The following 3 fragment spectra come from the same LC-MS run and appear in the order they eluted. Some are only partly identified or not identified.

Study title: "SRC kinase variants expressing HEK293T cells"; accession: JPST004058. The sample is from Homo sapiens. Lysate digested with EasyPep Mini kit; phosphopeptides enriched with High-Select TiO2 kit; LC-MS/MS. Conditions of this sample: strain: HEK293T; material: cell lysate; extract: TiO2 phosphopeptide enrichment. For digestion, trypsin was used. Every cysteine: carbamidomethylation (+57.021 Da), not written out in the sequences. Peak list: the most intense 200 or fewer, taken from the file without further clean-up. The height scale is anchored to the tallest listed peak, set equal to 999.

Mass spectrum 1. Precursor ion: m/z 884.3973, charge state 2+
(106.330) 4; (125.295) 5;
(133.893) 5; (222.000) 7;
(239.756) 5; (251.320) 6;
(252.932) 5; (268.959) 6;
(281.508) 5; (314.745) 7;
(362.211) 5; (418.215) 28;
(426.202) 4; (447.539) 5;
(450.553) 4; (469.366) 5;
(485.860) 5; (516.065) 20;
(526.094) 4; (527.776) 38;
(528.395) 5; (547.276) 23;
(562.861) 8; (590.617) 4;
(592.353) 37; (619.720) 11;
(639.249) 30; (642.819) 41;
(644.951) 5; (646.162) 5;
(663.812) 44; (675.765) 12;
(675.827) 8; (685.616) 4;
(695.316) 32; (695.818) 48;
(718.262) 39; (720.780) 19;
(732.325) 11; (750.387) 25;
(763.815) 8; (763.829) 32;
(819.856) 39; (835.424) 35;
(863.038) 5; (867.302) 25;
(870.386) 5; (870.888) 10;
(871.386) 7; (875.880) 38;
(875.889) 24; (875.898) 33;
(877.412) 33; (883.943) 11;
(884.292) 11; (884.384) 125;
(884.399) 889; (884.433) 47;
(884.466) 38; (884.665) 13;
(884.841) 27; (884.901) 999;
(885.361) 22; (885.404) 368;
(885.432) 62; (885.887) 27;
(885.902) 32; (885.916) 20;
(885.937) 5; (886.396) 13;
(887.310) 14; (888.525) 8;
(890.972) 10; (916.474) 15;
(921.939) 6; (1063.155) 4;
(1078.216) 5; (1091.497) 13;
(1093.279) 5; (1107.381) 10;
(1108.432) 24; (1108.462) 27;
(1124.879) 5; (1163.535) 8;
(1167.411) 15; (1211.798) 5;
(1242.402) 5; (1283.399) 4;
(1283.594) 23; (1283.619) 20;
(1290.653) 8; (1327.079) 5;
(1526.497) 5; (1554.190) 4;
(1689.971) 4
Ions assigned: y3 418.22, y11^2 763.83, prec-98^2 835.42, prec-17^2 875.88, prec^2 884.40, y7 916.47, b8 1108.43, y10 1283.62
Peptide matches:
* LQY[+79.9663]TEHQQLEGWR (prob. 0.90)
Calculated monoisotopic mass: 1766.7777 Da; Error: +1.3 ppm; Residues the ladder does not order: L1-Q2, T4-H6, L9-E10, G11-R13

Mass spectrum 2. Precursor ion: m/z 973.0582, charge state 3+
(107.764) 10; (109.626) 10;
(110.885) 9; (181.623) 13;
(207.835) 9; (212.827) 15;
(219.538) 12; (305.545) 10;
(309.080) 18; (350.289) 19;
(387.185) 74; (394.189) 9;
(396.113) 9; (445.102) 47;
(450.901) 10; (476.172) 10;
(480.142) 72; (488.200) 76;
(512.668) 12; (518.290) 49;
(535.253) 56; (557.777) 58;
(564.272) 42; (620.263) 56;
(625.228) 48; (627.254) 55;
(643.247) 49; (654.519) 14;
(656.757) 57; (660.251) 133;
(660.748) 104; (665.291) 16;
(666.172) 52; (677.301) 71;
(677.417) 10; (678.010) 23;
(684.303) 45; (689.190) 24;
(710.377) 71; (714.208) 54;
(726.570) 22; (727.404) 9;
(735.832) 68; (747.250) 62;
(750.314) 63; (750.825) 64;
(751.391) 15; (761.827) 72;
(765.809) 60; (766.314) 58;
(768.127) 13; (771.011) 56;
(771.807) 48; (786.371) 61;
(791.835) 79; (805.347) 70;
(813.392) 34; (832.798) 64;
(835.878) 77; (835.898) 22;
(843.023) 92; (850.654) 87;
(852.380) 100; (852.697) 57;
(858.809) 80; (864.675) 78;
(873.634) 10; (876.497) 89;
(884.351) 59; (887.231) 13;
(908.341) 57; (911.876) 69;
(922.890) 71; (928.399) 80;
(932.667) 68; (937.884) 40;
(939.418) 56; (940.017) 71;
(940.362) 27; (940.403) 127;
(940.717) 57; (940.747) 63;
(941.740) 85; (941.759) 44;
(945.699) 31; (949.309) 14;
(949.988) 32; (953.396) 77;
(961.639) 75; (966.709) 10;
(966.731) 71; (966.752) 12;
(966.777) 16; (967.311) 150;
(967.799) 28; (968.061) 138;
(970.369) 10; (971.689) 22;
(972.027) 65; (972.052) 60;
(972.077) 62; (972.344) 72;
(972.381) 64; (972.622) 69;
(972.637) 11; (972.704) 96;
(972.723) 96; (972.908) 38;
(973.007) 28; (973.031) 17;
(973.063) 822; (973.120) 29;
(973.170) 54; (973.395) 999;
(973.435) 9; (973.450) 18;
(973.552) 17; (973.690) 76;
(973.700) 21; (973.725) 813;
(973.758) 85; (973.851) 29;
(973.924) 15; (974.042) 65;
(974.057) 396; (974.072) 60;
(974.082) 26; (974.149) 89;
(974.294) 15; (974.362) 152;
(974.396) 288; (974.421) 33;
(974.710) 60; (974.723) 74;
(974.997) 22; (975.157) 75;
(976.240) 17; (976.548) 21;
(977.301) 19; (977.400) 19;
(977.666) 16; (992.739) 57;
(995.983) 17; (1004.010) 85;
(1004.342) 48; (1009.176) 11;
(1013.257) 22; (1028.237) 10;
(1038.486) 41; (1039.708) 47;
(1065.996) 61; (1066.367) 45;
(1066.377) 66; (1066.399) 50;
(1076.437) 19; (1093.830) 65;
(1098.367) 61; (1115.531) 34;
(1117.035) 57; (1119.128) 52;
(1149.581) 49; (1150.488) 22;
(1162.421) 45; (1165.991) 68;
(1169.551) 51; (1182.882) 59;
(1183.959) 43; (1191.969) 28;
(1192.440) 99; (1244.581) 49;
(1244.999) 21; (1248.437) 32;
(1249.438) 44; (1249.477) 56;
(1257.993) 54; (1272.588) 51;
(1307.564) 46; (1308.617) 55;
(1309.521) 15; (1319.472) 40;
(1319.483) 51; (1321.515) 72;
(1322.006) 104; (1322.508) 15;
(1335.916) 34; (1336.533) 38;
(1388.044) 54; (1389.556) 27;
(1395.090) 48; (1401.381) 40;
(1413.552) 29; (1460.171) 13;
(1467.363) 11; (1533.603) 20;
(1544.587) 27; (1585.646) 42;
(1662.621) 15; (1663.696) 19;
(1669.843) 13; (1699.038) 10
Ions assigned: y3-17 387.19, y4 535.25, b11-18^2 627.25, y11^2 660.25, y11^2 iso1 660.75, b13^2 750.31, y16^2 922.89, prec-98^3 940.40, prec^3 973.06, prec^3 iso1 973.40, y10-98 1150.49, b21^2 1191.97, y10 1248.44, y10 iso1 1249.44, y11 1319.48, b23^2 1321.52, b23^2 iso1 1322.01, b23^2 iso2 1322.51, y13 1533.60
Peptide matches:
* FVENGCHDNPTLDVASDS[+79.9663]QSEMQEK (prob. 0.60)
* FVENGCHDNPTLDVAS[+79.9663]DSQSEMQEK (prob. 0.15)
* FVENGCHDNPTLDVASDSQS[+79.9663]EMQEK (prob. 0.15)
The peaks do not settle the modification site.
Species: Homo sapiens

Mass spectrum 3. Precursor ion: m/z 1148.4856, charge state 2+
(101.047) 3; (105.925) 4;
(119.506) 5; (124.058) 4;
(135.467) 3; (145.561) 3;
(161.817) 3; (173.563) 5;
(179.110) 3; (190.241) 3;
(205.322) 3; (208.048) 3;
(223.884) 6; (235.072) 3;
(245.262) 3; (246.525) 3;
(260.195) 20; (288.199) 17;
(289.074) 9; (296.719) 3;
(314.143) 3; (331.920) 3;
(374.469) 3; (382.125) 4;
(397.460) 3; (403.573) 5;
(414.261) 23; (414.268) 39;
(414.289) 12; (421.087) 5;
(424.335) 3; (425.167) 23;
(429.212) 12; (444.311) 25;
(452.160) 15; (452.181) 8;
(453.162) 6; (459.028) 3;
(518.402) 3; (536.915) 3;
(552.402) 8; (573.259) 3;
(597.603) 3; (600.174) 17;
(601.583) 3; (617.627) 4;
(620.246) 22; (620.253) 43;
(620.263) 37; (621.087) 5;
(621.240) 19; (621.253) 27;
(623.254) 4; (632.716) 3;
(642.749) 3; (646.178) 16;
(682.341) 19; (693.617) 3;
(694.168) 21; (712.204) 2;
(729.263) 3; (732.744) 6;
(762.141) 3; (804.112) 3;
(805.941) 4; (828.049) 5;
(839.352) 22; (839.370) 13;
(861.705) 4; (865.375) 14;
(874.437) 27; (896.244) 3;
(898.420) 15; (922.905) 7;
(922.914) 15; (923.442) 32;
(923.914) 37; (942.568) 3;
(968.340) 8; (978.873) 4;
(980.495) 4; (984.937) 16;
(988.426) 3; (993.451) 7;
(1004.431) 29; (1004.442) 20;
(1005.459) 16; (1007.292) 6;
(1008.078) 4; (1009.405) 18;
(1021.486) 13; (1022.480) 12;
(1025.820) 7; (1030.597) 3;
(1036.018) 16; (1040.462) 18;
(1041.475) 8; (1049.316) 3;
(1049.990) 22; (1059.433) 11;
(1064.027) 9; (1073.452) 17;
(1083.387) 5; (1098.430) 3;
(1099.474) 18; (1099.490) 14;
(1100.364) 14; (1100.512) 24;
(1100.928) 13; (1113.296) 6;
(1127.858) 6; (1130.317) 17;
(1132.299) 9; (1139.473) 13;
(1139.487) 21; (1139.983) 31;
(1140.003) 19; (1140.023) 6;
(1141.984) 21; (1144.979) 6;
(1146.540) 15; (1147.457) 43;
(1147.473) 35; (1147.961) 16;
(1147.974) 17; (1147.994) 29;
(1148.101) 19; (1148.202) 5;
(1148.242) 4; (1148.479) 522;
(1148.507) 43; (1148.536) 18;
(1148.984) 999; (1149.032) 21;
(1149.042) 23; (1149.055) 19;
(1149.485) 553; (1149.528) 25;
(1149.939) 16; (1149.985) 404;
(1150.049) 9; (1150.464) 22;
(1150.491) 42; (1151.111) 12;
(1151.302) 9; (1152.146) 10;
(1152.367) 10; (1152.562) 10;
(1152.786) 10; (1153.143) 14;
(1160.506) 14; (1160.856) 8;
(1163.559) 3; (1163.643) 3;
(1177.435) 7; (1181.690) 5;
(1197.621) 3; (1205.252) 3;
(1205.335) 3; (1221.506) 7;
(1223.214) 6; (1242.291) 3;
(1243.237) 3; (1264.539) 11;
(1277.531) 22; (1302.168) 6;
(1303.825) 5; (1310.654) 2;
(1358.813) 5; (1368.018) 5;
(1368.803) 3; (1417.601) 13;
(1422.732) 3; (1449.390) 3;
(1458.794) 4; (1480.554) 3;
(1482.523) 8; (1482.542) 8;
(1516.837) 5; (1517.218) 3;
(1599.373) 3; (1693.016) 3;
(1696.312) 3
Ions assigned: y2 260.20, y4 414.27, b4 452.16, b4 iso1 453.16, b6 620.25, y15-18^2 865.38, y16^2 922.91, b9 993.45, y17^2 1004.43, y9 1059.43, prec-98^2 1099.49, prec-18^2 1139.47, prec-18^2 iso1 1139.98, prec^2 1148.48, prec^2 iso1 1148.98, b12 1480.55
Peptide matches:
* GCAYPAPYLDEY[+79.9663]GETDPGLK (prob. 0.80)
* GCAYPAPYLDEYGET[+79.9663]DPGLK (prob. 0.05)
* something else (prob. 0.15)
The peaks do not settle the modification site.
Species: Homo sapiens